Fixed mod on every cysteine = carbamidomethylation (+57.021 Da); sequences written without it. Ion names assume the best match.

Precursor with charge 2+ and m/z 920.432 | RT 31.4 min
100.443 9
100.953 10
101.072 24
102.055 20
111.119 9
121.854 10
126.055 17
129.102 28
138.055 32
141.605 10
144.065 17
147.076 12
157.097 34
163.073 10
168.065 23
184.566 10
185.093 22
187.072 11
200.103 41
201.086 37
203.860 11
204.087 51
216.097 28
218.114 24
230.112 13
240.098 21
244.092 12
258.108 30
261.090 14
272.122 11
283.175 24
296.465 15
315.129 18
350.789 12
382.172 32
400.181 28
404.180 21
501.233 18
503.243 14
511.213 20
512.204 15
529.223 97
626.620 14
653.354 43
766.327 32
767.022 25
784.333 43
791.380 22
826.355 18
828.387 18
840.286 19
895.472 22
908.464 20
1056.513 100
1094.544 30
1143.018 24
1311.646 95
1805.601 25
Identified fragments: 101.072 (Q immonium), 102.055 (E immonium), 157.097 (a(2)), 185.093 (b(2)), 187.072 (int GE), 200.103 (y(2)-18), 201.086 (y(2)-17), 216.097 (int SQ), 218.114 (y(2)), 230.112 (int QE-28), 240.098 (int QE-18), 258.108 (int QE), 272.122 (b(3)), 283.175 (int PGK), 315.129 (int GEQ), 382.172 (b(4)-18), 400.181 (b(4)), 404.180 (y(4)), 503.243 (y(5)), 511.213 (b(5)-18), 512.204 (b(5)-17), 529.223 (b(5)), 766.327 (b(8)-18), 784.333 (b(8)), 828.387 (y(17)(2+)), 1056.513 (y(11)), 1311.646 (y(14))
Possible identities:
  SPSQEPSAPGKAEAVGEQA (probable)
Mods: none | Chemical formula: C76H122N22O31 | Calculated mass: 1838.8646 Da | Share of listed intensity explained: 60% | Backbone bonds with an ion: 8 of 18 | Protein match: Eukaryotic translation initiation factor 3 subunit B (Eif3b, Q8JZQ9) | Residues: 88-106 | Neutral mass: 1838.849 Da

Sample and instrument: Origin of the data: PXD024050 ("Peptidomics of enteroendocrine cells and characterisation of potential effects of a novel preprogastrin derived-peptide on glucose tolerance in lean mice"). Biological source: Mus musculus. Which protease was used? None; the peptides were measured undigested. Instrument of acquisition: Q Exactive.